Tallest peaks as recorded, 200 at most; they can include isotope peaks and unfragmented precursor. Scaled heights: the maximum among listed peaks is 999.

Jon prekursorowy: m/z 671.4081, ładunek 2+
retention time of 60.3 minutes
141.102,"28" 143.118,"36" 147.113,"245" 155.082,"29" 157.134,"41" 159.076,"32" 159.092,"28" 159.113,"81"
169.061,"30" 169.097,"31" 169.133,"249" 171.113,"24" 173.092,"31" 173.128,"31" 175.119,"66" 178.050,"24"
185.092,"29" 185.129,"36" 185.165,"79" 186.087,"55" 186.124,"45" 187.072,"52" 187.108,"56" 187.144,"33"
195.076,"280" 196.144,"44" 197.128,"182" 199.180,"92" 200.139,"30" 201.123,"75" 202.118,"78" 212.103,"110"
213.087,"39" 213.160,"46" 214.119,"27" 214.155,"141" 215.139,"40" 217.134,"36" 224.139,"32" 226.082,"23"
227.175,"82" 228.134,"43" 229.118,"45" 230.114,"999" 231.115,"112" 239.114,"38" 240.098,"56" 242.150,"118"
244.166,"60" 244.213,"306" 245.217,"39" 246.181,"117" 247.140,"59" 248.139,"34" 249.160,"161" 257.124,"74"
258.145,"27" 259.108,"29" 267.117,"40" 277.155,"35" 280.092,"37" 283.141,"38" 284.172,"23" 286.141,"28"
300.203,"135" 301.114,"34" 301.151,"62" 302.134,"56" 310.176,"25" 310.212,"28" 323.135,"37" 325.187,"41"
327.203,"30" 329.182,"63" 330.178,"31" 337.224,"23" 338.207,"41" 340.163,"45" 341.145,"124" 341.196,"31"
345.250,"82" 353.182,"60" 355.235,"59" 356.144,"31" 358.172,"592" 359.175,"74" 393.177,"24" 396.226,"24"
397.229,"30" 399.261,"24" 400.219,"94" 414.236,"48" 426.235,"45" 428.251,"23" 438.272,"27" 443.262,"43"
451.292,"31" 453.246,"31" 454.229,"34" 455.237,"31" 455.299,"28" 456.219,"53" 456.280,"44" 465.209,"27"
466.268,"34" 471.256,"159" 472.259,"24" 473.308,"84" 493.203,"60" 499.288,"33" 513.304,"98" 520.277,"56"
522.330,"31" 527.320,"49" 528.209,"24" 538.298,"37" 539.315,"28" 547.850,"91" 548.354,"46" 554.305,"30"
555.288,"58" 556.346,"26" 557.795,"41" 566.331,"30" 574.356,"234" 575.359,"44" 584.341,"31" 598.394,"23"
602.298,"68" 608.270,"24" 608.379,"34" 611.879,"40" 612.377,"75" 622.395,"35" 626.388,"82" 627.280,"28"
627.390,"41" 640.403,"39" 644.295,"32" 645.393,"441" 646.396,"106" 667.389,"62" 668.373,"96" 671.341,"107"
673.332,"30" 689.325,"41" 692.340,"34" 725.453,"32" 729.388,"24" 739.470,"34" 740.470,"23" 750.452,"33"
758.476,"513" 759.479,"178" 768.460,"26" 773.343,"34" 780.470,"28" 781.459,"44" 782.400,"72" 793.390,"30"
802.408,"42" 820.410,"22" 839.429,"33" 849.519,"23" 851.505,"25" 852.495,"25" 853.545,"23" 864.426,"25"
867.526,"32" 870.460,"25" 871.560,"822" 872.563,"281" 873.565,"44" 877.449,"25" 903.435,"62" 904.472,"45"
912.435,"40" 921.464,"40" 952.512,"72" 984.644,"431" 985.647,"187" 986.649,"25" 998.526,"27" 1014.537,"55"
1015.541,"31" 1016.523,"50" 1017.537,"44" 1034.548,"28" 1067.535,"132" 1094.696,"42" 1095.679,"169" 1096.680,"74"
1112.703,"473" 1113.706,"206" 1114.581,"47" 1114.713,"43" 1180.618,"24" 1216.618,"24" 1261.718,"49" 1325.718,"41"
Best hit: TQQILLATQVVK, probability 0.99
Mods: none
Molecular formula: C60H108N16O18
Theoretical neutral mass: 1340.8028 Da
Error: -0.8 ppm
Share of listed intensity explained: 59%
Bonds covered: 10 of 11
Source protein: T-complex protein 1 subunit epsilon (EHI_155450, C4LW96)
Location: 509-520
Precursor neutral mass: 1340.802 Da
Stretches of unproven order: T1-Q2
Assigned peaks: 230.114 b2 | 871.560 y8 | 358.172 b3 | 758.476 y7 | 1112.703 y10 | 645.393 y6 | 984.644 y9 | 872.563 y8 M+1 | 147.113 y1 | 574.356 y5 | 1113.706 y10 M+1 | 985.647 y9 M+1 | 759.479 y7 M+1 | 1095.679 y10-NH3 | 471.256 b4 | 214.155 int. QI-CO | 341.145 b3-NH3 | 242.150 int. QI | 246.181 y2 | 231.115 b2 M+1 | 212.103 b2-H2O | 646.396 y6 M+1 | 400.219 int. ATQV | 199.180 int. IL-CO | 547.850 y10-H2O++ | 473.308 y4 | 345.250 y3 | 227.175 int. IL | 202.118 a2 | 612.377 y11-NH3++ | 359.175 b3 M+1 | 257.124 int. QQ | 1096.680 y10-NH3 M+1 | 329.182 int. TQV | 301.151 int. ATQ | 355.235 int. QIL | 414.236 int. LATQ | 548.354 y10-H2O++ M+1 | 340.163 b3-H2O | 456.280 y4-NH3 | 873.565 y8 M+2 | 575.359 y5 M+1 | 443.262 a4 | 1114.713 y10 M+2 | 228.134 int. QV | 1094.696 y10-H2O | 157.134 int. LA-CO | 611.879 y11-H2O++ | 213.087 b2-NH3 | 283.141 int. ATQ-H2O | 185.129 int. LA | 454.229 b4-NH3 | 750.452 b7-H2O | 584.341 b5 | 173.092 int. AT | 453.246 b4-H2O | 330.178 a3 | 200.139 int. QV-CO | 327.203 int. QVV | 566.331 b5-H2O | 155.082 int. AT-H2O | 455.299 y4-H2O | 768.460 b7 | 556.346 y5-H2O | 986.649 y9 M+2 | 851.505 b8-H2O | 399.261 int. LLAT | 472.259 b4 M+1 | 740.470 a7 | 428.251 int. TQVV | 853.545 y8-H2O

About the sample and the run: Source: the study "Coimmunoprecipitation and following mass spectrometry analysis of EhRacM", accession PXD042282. The origin of the sample is Entamoeba histolytica HM-1:IMSS. Conditions of this sample: strain: HM-1:IMSS; material: trophozoites; genotype: empty vector (pEhEx-HA mock); treatment: DSP crosslinking; medium: BIS medium; extract: anti-HA co-immunoprecipitation eluate. The protease here was trypsin. Spectra from Orbitrap Fusion Lumos.